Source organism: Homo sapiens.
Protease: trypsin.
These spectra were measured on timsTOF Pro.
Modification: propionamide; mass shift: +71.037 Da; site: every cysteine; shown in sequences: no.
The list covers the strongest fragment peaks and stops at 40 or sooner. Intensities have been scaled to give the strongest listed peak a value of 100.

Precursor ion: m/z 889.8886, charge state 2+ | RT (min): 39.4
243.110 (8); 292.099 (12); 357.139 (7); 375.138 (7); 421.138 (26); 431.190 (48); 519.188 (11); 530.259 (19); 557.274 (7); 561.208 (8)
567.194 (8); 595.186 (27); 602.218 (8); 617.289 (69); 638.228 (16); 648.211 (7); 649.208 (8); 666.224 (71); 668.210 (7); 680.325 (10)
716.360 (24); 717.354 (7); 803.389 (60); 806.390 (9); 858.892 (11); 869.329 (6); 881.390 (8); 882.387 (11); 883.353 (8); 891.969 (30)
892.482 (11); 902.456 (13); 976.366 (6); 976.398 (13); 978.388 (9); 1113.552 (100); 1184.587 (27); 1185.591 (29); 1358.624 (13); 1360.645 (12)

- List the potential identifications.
  M[+15.9949]SGECAPNVSVSVSTSH [very strong]

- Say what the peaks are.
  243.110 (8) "y2"; 292.099 (12) "b3"; 357.139 (7) "b4-64"; 375.138 (7) "?"; 421.138 (26) "b4"; 431.190 (48) "y4"; 519.188 (11) "?"; 530.259 (19) "y5"; 557.274 (7) "y11^2+"; 561.208 (8) "?"
567.194 (8) "a5"; 595.186 (27) "b5"; 602.218 (8) "?"; 617.289 (69) "y6"; 638.228 (16) "a6"; 648.211 (7) "b6-18"; 649.208 (8) "?"; 666.224 (71) "b6"; 668.210 (7) "?"; 680.325 (10) "?"
716.360 (24) "y7"; 717.354 (7) "?"; 803.389 (60) "y8"; 806.390 (9) "?"; 858.892 (11) "?"; 869.329 (6) "?"; 881.390 (8) "parent-17^2+"; 882.387 (11) "?"; 883.353 (8) "?"; 891.969 (30) "?"
892.482 (11) "?"; 902.456 (13) "y9"; 976.366 (6) "?"; 976.398 (13) "b9"; 978.388 (9) "?"; 1113.552 (100) "y11"; 1184.587 (27) "y12"; 1185.591 (29) "y12 13C"; 1358.624 (13) "y13"; 1360.645 (12) "?"

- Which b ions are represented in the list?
  b3, b4, b5, b6 and b9.

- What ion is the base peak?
  Identity of m/z 1113.552: y11 - the last 11 residues (PNVSVSVSTSH), charge 1+.